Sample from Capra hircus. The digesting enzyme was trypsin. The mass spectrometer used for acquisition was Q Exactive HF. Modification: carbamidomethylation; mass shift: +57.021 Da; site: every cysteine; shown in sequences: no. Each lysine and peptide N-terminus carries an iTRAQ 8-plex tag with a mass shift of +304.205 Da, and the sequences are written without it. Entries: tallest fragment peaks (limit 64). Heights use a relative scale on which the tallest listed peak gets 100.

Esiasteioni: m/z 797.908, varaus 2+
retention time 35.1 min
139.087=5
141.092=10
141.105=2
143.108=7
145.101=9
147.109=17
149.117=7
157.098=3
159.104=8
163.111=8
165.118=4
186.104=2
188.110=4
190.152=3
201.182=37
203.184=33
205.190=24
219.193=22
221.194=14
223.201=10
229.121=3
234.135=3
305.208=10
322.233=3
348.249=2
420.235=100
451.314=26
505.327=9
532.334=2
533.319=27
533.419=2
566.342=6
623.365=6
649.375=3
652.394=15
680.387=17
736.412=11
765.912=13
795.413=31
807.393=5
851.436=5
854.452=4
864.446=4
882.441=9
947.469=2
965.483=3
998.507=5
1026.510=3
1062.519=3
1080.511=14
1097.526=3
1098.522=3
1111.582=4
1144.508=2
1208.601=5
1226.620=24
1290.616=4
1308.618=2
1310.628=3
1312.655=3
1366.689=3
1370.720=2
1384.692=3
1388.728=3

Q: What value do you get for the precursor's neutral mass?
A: 1593.801 Da; that is (m/z − 1.00728) times 2.

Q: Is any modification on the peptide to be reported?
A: Yes, the following: oxidation on M6.

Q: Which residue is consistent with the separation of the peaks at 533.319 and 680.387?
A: The gap equals 147.068 and corresponds to phenylalanine (F), which has a residue mass of 147.068.

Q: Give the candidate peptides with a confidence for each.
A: DLFDSM(+15.99)DK
Confidence in the match: secure, 99%

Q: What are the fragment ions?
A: 305.208: intact tag; 420.235: b1; 451.314: y1; 505.327: a2; 533.319: b2; 566.342: y2; 649.375: y3-CH4SO; 652.394: a3; 680.387: b3; 736.412: y4-CH4SO; 765.912: parent-CH4SO²⁺; 795.413: b4; 851.436: y5-CH4SO; 854.452: a5; 864.446: b5-H2O; 882.441: b5; 965.483: b6-CH4SO; 998.507: y6-CH4SO; 1080.511: b7-CH4SO; 1111.582: y7-CH4SO; 1144.508: b7

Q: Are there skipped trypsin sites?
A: No missed cleavages.